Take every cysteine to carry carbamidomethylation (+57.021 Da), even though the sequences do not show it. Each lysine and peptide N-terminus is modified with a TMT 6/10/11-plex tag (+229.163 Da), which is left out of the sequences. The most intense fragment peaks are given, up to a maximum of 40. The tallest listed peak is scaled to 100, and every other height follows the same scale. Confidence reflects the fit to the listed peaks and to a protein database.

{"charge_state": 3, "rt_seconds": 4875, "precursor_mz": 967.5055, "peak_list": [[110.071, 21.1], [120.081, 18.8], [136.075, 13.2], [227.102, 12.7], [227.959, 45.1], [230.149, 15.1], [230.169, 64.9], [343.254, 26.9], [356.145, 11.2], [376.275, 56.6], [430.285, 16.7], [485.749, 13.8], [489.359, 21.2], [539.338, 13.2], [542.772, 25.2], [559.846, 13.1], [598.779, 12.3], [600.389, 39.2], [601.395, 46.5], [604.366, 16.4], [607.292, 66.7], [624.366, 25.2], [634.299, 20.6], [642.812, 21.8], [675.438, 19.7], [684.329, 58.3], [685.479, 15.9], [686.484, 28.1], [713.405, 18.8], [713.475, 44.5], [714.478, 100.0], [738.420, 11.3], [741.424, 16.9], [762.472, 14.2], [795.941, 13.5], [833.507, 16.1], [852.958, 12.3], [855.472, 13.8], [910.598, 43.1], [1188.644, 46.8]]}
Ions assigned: y1 376.28, y2 489.36, y3 675.44, y4 762.47, y5 833.51, y8 1188.64, b1 343.25, b3 604.37, b4 741.42, b5 855.47, b6 2+ 485.75, b7 2+ 542.77, b8 2+ 607.29, b9 2+ 642.81, b8-NH3 2+ 598.78, b9-NH3 2+ 634.30, b10-H2O 2+ 684.33, internal PE 227.10, internal PEE 356.15, imm H 110.07, imm F 120.08, intact tag 230.17
Peptide call: IFNHNDNEATITLPEEASWIK (highly likely)
PTMs: only the fixed ones
Explained intensity: 54%
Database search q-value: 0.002
Residues the ladder does not order: F2-N3, T10-L13, P14-E16

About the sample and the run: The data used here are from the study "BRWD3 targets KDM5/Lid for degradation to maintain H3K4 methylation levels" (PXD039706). Sample species: Drosophila melanogaster. Conditions of this sample: material: embryos; time: 18-24 h after egg laying; extract: anti-HA immunoprecipitation; mixed conditions: BRWD3-HA IP and Oregon-R control IP, 3 replicates each. Digested with trypsin. Instrument: Orbitrap Fusion; fragmentation: HCD.